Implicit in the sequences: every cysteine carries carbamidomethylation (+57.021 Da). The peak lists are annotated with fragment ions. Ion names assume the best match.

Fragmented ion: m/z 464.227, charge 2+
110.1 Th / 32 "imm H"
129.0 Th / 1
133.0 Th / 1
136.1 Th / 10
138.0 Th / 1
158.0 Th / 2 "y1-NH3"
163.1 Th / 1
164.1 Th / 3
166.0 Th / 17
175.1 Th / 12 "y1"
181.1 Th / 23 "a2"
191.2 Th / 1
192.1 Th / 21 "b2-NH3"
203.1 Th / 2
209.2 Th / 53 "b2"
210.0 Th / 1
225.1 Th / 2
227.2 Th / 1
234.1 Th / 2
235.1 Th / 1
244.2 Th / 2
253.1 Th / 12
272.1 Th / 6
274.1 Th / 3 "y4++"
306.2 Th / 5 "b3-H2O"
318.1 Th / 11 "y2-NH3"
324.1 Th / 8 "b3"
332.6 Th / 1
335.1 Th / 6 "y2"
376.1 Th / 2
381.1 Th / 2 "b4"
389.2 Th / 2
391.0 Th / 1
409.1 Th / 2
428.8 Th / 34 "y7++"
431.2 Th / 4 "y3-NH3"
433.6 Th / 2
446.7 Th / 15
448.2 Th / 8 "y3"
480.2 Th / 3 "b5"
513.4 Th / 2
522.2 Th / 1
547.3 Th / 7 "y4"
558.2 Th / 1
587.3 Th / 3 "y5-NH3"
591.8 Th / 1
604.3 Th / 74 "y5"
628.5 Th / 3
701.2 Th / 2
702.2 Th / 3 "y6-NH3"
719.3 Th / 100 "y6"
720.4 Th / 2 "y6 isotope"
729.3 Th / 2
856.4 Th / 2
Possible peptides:
1) AHDGVLCR	0.99
Mods: only the fixed ones | Chemical formula: C37H62N14O12S | Bond coverage: 7 of 7 | Precursor neutral mass: 926.439 Da | Residues the ladder does not order: none

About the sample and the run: Cleaved with trypsin. Spectra from Orbitrap Fusion Lumos. Fragment tolerance: 0.5 m/z.